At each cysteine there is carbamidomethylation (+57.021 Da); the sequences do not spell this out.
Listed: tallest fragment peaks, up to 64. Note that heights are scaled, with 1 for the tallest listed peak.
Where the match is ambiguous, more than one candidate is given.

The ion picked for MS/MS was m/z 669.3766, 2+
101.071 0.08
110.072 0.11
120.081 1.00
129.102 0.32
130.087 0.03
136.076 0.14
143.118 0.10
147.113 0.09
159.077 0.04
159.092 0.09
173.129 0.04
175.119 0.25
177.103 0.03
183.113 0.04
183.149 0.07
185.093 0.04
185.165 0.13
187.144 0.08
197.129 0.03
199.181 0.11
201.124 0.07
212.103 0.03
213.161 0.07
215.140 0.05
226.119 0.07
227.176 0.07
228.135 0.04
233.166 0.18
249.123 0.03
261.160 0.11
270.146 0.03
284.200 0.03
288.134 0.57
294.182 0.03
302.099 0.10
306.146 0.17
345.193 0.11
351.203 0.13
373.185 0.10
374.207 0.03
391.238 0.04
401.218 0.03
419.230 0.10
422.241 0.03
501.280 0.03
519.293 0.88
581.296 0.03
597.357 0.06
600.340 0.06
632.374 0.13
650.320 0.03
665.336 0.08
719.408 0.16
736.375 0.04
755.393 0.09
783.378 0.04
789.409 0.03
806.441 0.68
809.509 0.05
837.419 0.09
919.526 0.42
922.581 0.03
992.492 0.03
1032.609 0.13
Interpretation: GTFLLSSLPAGFK [0.99]
Formula: C64H100N14O17 | Error: -0.3 ppm | Backbone bonds with an ion: 11 of 12 | Protein: DUF431 domain-containing protein (BJF96_g7120, A0A2J8EJ39) | Species: Verticillium dahliae | Residues the ladder does not order: G1-T2
Labelled peaks:
101.071 0.08 <none>
110.072 0.11 <none>
120.081 1.00 <Imm-F>
129.102 0.32 <y1-H2O>
130.087 0.03 <y1-NH3>
136.076 0.14 <none>
143.118 0.10 <none>
147.113 0.09 <y1>
159.077 0.04 <b2>
159.092 0.09 <none>
173.129 0.04 <LS-CO internal>
175.119 0.25 <none>
177.103 0.03 <none>
183.113 0.04 <LS-H2O internal>
183.149 0.07 <none>
185.093 0.04 <none>
185.165 0.13 <none>
187.144 0.08 <none>
197.129 0.03 <none>
199.181 0.11 <LL-CO internal>
201.124 0.07 <LS internal>
212.103 0.03 <none>
213.161 0.07 <none>
215.140 0.05 <none>
226.119 0.07 <PAG internal>
227.176 0.07 <LL internal>
228.135 0.04 <none>
233.166 0.18 <FL-CO internal>
249.123 0.03 <TF internal>
261.160 0.11 <FL internal>
270.146 0.03 <none>
284.200 0.03 <none>
288.134 0.57 <b3-H2O>
294.182 0.03 <y2>
302.099 0.10 <none>
306.146 0.17 <b3>
345.193 0.11 <none>
351.203 0.13 <y3>
373.185 0.10 <PAGF internal>
374.207 0.03 <none>
391.238 0.04 <none>
401.218 0.03 <b4-H2O>
419.230 0.10 <b4>
422.241 0.03 <y4>
501.280 0.03 <none>
519.293 0.88 <y5>
581.296 0.03 <none>
597.357 0.06 <none>
600.340 0.06 <none>
632.374 0.13 <y6>
650.320 0.03 <none>
665.336 0.08 <none>
719.408 0.16 <y7>
736.375 0.04 <none>
755.393 0.09 <none>
783.378 0.04 <none>
789.409 0.03 <y8-NH3>
806.441 0.68 <y8>
809.509 0.05 <none>
837.419 0.09 <none>
919.526 0.42 <y9>
922.581 0.03 <none>
992.492 0.03 <none>
1032.609 0.13 <y10>

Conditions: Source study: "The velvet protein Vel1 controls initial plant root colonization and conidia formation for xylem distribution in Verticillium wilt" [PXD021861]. The sample was obtained from Verticillium dahliae JR2. Sample conditions: strain: JR2; material: mycelium; medium: potato dextrose medium; time: 72 h growth; extract: GFP-Trap affinity pull-down. The enzyme used for digestion was trypsin. The spectra were recorded on Q Exactive HF. Multiply charged fragments may be listed at their singly charged m/z, since the data were charge-deconvoluted.